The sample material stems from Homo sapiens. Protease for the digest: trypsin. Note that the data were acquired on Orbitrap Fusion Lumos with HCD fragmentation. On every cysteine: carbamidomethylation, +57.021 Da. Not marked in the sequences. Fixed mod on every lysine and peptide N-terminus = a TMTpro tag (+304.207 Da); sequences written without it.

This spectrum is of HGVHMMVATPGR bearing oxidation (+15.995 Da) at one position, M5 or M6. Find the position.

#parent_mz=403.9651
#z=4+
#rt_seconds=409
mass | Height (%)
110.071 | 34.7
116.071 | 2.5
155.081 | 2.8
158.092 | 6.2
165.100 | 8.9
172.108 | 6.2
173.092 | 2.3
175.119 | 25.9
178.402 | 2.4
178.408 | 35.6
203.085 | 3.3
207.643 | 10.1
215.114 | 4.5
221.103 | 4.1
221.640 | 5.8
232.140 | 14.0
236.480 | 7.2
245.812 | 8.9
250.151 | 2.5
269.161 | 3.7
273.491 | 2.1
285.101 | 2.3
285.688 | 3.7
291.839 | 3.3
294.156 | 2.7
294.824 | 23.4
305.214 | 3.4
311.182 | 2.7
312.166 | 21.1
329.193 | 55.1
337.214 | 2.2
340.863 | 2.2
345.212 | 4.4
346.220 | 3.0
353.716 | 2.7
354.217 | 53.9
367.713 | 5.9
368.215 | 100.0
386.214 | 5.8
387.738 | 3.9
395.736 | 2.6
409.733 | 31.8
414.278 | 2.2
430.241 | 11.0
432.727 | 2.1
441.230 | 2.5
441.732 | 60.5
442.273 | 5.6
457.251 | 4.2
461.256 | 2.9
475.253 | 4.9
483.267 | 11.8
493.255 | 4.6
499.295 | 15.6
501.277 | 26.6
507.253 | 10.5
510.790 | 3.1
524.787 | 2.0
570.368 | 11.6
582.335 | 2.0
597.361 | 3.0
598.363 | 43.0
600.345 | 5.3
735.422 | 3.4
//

Site: M5. Peptide: HGVHM[+15.9949]MVATPGR. b5^3 at 294.824 and b5^2 at 441.732: consistent with M5, not with M6.

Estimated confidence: 95%
Labelled peaks: 175.119 is y1; 232.140 is y2; 329.193 is y3; 165.100 is y3^2; 430.241 is y4; 501.277 is y5; 600.345 is y6; 442.273 is b1; 221.640 is b1^2; 499.295 is b2; 250.151 is b2^2; 598.363 is b3; 735.422 is b4; 368.215 is b4^2; 245.812 is b4^3; 441.732 is b5^2; 294.824 is b5^3; 507.253 is b6^2; 158.092 is y1-NH3; 215.114 is y2-NH3; 311.182 is y3-H2O; 312.166 is y3-NH3; 483.267 is y5-H2O; 582.335 is y6-H2O; 432.727 is b5-H2O^2; 414.278 is a1; 570.368 is a3; 155.081 is internal-PG; 173.092 is internal-AT; 285.101 is internal-HM[+15.9949]; 294.156 is internal-GVH; 110.071 is imm H; 305.214 is intact tag